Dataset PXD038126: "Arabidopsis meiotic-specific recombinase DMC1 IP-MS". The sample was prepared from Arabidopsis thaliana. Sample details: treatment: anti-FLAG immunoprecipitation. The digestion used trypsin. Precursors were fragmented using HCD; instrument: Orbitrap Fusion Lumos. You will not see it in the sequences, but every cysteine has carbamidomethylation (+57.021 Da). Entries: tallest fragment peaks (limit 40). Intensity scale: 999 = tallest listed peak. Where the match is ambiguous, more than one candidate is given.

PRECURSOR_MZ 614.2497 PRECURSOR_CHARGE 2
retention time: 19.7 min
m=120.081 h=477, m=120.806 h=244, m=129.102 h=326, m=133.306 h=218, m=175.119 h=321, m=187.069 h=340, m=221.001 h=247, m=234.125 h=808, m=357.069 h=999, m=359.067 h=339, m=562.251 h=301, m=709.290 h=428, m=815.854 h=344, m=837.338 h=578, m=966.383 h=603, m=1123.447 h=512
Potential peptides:
- NFEQM(+15.99)EEER (99%)
Mods: oxidation on M5
Cleavages seen: 5 of 8
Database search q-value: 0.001
Measured neutral mass: 1226.485 Da
Identified fragments: 234.125 = a2, 966.383 = y7, 837.338 = y6, 120.081 = immonium F, 709.290 = y5, 175.119 = y1, 562.251 = y4